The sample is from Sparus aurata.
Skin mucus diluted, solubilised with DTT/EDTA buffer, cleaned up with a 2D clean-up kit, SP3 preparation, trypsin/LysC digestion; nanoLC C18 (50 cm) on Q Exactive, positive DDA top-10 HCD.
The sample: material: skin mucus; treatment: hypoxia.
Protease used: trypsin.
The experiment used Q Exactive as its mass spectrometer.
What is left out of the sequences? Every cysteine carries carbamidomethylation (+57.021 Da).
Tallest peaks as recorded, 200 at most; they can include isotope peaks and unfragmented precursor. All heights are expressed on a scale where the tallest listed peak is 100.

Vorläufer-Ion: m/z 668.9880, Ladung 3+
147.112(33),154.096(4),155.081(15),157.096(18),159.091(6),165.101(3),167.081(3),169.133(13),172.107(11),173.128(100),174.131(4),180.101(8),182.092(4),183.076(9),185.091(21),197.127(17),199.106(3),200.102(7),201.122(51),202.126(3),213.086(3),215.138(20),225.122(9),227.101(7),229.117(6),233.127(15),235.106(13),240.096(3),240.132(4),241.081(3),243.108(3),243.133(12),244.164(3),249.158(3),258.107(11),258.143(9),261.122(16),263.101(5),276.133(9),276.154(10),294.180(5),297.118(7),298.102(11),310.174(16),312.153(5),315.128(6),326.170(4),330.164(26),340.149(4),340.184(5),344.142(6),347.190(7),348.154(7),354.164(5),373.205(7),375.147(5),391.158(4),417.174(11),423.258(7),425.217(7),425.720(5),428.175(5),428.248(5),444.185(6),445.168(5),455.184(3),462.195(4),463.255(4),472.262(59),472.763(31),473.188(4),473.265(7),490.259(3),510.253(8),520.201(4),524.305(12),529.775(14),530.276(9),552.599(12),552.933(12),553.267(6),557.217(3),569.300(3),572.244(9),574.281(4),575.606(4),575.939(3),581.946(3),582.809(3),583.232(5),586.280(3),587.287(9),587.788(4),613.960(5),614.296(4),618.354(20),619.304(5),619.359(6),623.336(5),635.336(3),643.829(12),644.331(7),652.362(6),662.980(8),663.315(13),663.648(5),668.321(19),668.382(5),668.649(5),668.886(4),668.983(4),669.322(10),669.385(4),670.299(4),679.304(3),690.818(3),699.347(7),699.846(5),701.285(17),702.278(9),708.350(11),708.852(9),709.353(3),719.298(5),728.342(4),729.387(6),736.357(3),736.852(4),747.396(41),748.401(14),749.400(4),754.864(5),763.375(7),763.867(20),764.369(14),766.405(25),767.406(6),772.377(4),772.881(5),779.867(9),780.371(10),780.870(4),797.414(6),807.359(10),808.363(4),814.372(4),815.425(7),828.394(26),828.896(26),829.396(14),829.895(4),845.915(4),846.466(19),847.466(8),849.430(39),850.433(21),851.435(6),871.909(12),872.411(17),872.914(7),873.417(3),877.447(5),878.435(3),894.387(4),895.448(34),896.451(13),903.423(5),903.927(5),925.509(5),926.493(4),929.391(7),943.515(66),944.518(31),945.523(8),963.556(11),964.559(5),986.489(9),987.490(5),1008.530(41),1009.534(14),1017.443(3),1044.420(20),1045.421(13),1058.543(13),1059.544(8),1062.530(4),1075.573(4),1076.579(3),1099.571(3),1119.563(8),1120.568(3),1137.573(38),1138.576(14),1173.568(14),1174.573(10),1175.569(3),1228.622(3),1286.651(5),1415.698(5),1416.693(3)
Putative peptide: QADFQELDDPVESRVEK
Chance of being right: 99%
Molecular formula: C85H133N23O33; Calculated monoisotopic mass: 2003.9436 Da; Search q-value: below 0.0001; From protein: Calpain-2 catalytic subunit (CAPN2, A0A671TFU1); Protein's organism: Sparus aurata; Order not fixed by the main ion series: Q1-A2, S13-V15
Identified fragments:
147.112,y1
172.107,a2
182.092,b2-H2O
183.076,b2-NH3
200.102,b2
258.143,y2-H2O
276.154,y2
297.118,b3-H2O
298.102,b3-NH3
312.153,internal DPV
315.128,b3
326.170,internal PVE
344.142,internal LDD
391.158,internal DFQ
444.185,b4-H2O
445.168,b4-NH3
462.195,b4
463.255,y8-H2O^2
472.262,y8^2
472.763,y8^2+i
473.188,internal ELDD
473.265,y8^2+2i
520.201,internal DFQE
529.775,y9^2
530.276,y9^2+i
569.300,internal PVESR
572.244,b5-H2O
587.287,y10^2
587.788,y10^2+i
618.354,y5
619.359,y5+i
643.829,y11^2
644.331,y11^2+i
662.980,prec-H2O^3
663.315,prec-NH3^3
663.648,prec-NH3^3+i
668.983,prec^3
699.347,y12-H2O^2
699.846,y12-H2O^2+i
701.285,b6-H2O
708.350,y12^2
708.852,y12^2+i
709.353,y12^2+2i
719.298,b6
729.387,y6-H2O
747.396,y6
748.401,y6+i
749.400,y6+2i
763.375,y13-H2O^2
763.867,y13-NH3^2
764.369,y13-NH3^2+i
772.377,y13^2
772.881,y13^2+i
807.359,b14-NH3^2
814.372,b7-H2O
845.915,y14^2
846.466,y7
847.466,y7+i
903.423,y15^2
903.927,y15^2+i
925.509,y8-H2O
926.493,y8-NH3
929.391,b8-H2O
943.515,y8
944.518,y8+i
945.523,y8+2i
1044.420,b9-H2O
1045.421,b9-H2O+i
1058.543,y9
1059.544,y9+i
1173.568,y10
1174.573,y10+i
1175.569,y10+2i
1286.651,y11
1415.698,y12
1416.693,y12+i
Probable second peptide in the scan: SLELENQTLYK (2+), giving b2 201.122, y2 310.174, b3 330.164, y3 423.258, y4 524.305, y5 652.362, y6 766.405, y7 895.448, y8 1008.530, y9 1137.573